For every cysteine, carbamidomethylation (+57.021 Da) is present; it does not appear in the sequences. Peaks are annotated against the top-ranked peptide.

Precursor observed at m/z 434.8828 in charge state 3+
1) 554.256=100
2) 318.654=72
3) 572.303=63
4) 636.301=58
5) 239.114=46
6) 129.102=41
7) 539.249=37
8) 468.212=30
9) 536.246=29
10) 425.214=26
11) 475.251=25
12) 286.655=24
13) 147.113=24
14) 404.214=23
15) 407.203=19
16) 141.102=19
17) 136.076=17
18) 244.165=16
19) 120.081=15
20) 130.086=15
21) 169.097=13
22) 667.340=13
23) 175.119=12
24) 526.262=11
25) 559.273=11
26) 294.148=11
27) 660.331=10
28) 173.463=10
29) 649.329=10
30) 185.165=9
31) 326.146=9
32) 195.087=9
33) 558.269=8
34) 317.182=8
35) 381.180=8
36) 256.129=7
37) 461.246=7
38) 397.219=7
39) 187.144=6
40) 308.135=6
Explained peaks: 129.102 = y1-H2O | 130.086 = y1-NH3 | 141.102 = int. PA-CO | 147.113 = y1 | 169.097 = int. PA | 239.114 = b2 | 256.129 = int. PAS | 286.655 = y6-CH4SO++ | 294.148 = y2 | 308.135 = b3-H2O | 317.182 = y3-CH4SO | 318.654 = y6++ | 326.146 = b3 | 381.180 = y3 | 397.219 = a4 | 404.214 = y4-CH4SO | 407.203 = b4-H2O | 425.214 = b4 | 468.212 = y4 | 475.251 = y5-CH4SO | 526.262 = a5 | 536.246 = b5-H2O | 539.249 = y5 | 554.256 = b5 | 572.303 = y6-CH4SO | 636.301 = y6 | 649.329 = b6-H2O | 667.340 = b6
Best match: HTSVEIPASSM[+15.9949]K
Conf.: 99%
Formula: C54H91N15O20S
Mass error: -1.5 ppm
Explained intensity: 85%
Neutral mass: 1301.627 Da
Residues whose order the peaks leave open: H1-T2

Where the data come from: The digestion used trypsin. Tandem mass spectra were obtained on Orbitrap Fusion by means of HCD fragmentation.